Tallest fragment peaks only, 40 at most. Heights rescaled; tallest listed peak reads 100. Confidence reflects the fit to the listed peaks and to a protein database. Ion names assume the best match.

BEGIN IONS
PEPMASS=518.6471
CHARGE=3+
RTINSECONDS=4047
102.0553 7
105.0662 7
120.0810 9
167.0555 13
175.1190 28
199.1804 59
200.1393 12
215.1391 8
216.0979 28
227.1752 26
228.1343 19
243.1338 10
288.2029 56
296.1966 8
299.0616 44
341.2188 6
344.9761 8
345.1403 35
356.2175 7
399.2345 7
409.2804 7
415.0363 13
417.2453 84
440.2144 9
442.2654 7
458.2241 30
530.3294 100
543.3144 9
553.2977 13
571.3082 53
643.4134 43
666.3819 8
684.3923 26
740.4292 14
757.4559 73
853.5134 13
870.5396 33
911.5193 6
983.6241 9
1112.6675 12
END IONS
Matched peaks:
- imm(E), 102.0553
- y1, 175.1190
- a2, 199.1804
- int(LN-CO), 200.1393
- int(EI-CO), 215.1391
- int(SQ), 216.0979
- b2, 227.1752
- int(LN), 228.1343
- int(EI), 243.1338
- y2, 288.2029
- b3-H2O, 296.1966
- int(ILN), 341.2188
- int(SQE), 345.1403
- int(EIL), 356.2175
- y3-H2O, 399.2345
- y3, 417.2453
- b4, 442.2654
- int(ISQE), 458.2241
- y4, 530.3294
- a5, 543.3144
- b5-H2O, 553.2977
- b5, 571.3082
- y5, 643.4134
- b6-H2O, 666.3819
- b6, 684.3923
- y6-NH3, 740.4292
- y6, 757.4559
- y7-NH3, 853.5134
- y7, 870.5396
- b8, 911.5193
- y8, 983.6241
- y9, 1112.6675
Proposed peptide: IISQEILNLIELR
P(correct): 99%
Other contenders: n/a
Modifications: none; Theoretical neutral mass: 1552.9188 Da; Intensity explained: 89%; Protein match: Interferon-inducible GTPase 1 (Iigp1, Q9QZ85); Protein positions: 33-45; Organism: Mus musculus; Precursor neutral mass: 1552.919 Da

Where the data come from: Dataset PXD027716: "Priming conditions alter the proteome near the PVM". This sample is of Mus musculus origin. The sample: strain: T. gondii ME49 expressing GFP and luciferase; material: bone marrow-derived dendritic cells; treatment: Toxoplasma gondii infection; time: 2 h post-infection. Peptides were produced with trypsin as the protease. The instrument in this experiment was Q Exactive HF; ions were fragmented by HCD.